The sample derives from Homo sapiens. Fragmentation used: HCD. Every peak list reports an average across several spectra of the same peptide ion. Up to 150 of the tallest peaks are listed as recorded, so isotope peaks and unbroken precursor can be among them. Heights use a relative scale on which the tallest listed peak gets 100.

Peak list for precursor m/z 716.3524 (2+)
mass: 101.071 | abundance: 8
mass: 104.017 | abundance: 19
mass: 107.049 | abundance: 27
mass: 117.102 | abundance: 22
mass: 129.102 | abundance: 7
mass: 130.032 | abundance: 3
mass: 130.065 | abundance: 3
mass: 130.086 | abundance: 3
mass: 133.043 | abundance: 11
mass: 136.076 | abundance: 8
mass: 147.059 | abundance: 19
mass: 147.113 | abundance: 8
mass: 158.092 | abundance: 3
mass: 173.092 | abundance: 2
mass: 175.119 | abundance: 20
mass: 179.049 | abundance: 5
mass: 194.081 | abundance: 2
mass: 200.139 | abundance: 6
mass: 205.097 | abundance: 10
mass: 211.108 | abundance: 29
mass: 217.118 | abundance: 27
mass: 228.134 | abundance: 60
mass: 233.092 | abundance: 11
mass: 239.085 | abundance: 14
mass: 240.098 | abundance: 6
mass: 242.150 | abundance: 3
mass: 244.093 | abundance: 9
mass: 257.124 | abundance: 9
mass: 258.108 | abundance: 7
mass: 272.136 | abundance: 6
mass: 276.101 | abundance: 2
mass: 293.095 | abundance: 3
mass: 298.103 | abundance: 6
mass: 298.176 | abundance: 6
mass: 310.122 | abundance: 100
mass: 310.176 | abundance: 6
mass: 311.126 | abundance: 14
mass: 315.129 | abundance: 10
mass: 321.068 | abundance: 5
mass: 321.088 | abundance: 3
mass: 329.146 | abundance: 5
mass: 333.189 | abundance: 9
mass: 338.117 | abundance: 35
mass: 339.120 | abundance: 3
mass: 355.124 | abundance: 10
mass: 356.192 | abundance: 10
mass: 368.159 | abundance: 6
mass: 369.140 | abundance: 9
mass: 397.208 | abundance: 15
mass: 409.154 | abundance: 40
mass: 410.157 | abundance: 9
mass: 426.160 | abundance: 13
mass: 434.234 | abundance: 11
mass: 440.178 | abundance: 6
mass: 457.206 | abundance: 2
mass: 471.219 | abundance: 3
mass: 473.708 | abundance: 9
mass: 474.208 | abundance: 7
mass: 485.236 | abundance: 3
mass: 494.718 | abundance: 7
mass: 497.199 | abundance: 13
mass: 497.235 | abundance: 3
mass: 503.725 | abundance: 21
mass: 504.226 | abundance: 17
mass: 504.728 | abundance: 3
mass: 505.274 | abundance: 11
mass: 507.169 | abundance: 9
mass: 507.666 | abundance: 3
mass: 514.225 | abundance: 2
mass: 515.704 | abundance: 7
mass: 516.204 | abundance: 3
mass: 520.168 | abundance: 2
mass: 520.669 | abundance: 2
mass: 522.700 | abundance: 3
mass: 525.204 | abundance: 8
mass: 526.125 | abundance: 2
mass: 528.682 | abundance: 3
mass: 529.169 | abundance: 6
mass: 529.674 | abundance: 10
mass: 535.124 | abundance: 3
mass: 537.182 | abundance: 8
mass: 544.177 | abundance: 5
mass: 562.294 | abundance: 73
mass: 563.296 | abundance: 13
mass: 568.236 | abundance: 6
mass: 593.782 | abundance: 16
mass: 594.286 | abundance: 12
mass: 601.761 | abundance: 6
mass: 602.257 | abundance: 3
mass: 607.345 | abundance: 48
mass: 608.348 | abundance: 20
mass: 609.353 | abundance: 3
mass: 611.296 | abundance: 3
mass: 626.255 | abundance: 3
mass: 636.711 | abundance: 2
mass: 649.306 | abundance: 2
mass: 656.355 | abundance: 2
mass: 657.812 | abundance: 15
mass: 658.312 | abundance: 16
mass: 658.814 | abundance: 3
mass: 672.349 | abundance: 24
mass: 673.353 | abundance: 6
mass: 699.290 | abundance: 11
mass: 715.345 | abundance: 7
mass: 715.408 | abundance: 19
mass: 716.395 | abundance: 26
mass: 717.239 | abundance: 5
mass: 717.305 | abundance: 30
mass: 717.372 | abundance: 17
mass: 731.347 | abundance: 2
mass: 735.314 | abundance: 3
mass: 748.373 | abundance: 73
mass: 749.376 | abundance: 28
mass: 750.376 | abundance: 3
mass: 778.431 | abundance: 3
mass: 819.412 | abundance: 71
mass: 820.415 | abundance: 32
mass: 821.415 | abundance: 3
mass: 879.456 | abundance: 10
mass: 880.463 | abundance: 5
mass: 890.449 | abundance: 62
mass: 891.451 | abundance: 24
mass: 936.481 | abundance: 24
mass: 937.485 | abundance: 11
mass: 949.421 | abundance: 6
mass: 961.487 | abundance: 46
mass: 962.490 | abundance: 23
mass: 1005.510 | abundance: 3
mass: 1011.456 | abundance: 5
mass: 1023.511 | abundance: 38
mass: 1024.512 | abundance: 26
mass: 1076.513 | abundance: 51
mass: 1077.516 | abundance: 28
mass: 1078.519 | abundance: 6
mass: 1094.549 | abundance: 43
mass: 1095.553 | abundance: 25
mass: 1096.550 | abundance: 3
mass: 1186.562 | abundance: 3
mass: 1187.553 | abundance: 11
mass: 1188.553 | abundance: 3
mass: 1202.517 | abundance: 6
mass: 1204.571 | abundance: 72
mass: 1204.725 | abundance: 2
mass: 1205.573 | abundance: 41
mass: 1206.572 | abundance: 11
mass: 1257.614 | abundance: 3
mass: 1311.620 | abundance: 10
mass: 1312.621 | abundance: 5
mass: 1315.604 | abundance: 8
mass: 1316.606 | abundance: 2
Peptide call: VQQDAAAWGATSAR (prob. 0.99)
Modified residues: none
Molecular formula: C60H94N20O21
Explained intensity: 46%
Bonds covered: 11 of 13
Species: Homo sapiens
Peak labels:
m/z 748.373: y(7)
m/z 562.294: y(6)
m/z 1204.571: y(12)
m/z 819.412: y(8)
m/z 890.449: y(9)
m/z 228.134: b(2)
m/z 1076.513: y(11)
m/z 961.487: y(10)
m/z 1205.573: y(12) iso1
m/z 820.415: y(8) iso1
m/z 211.108: b(2)-NH3
m/z 1077.516: y(11) iso1
m/z 749.376: y(7) iso1
m/z 891.451: y(9) iso1
m/z 962.490: y(10) iso1
m/z 175.119: y(1)
m/z 658.312: y(13)-H2O²⁺ iso1
m/z 593.782: y(12)-H2O²⁺
m/z 657.812: y(13)-H2O²⁺
m/z 563.296: y(6) iso1
m/z 594.286: y(12)-H2O²⁺ iso1
m/z 1187.553: y(12)-NH3
m/z 1206.572: y(12) iso2
m/z 434.234: y(4)
m/z 505.274: y(5)
m/z 356.192: b(3)
m/z 315.129: int QDA
m/z 257.124: int QQ
m/z 333.189: y(3)
m/z 244.093: int QD
m/z 101.071: Imm-Q
m/z 1315.604: y(13)-NH3
m/z 258.108: int DAA
m/z 200.139: a(2)
m/z 1078.519: y(11) iso2
m/z 329.146: int DAAA
m/z 471.219: b(4)
m/z 158.092: y(1)-NH3
m/z 1188.553: y(12)-NH3 iso1
m/z 821.415: y(8) iso2
m/z 658.814: y(13)-H2O²⁺ iso2
m/z 750.376: y(7) iso2
m/z 1316.606: y(13)-NH3 iso1
m/z 731.347: y(7)-NH3
m/z 173.092: int AT